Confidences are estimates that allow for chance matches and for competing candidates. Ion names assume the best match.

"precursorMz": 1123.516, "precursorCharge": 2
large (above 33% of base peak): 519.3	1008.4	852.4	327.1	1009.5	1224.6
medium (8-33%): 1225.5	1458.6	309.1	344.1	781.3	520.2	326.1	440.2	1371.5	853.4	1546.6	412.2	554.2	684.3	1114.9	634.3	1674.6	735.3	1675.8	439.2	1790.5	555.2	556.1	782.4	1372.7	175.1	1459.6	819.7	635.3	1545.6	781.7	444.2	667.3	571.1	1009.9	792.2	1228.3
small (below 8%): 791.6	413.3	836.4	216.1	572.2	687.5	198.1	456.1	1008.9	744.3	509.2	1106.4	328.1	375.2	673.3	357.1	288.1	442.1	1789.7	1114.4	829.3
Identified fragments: y1 +R 175.1 | y2 +I 288.1 | y3 +S 375.2 | y5 +GS 519.3 | y6 +D 634.3 | y7 +F 781.3 | y8 +A 852.4 | y10 +GV 1008.4 | y12 +TD 1224.6 | y13 +F 1371.5 | y14 +S 1458.6 | y15 +S 1545.6 | y16 +E 1674.6 | y17 +D 1789.7 | b2 +QS 216.1 | b3 +Q 344.1 | b5 +ID 572.2 | y3-H2O 357.1 | y4-H2O 444.2 | b2-H2O 198.1 | b3-H2O 326.1 | b3-NH3 327.1 | b4-H2O 439.2 | b4-NH3 440.2 | b5-H2O 554.2 | b6-NH3 684.3 | a6 673.3 | prec-H2O++ 1114.4 | y5 isotope 520.2 | y8 isotope 853.4 | y12 isotope 1225.5 | y13 isotope 1372.7 | y14 isotope 1459.6 | y16 isotope 1675.8
Assignment: QSQIDESSFTDGVAFDGSSIR
Confidence in the match: 0.99
Alternatives: none
Formula: C94H144N26O38
Explained intensity: 69%
Cleavages seen: 16 of 20
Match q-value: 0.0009
Protein match: Glutamine synthetase (Tery_3834, Q10XZ7)
Organism: Trichodesmium erythraeum
Measured neutral mass: 2245.017 Da
Order not fixed by the main ion series: Q1-S2, T10-D11, G12-V13, G17-S18

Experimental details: Species sampled: Trichodesmium erythraeum IMS101. Protease: trypsin. Spectra from Orbitrap Fusion. Fragment masses are of low resolution, good to about 0.5 m/z.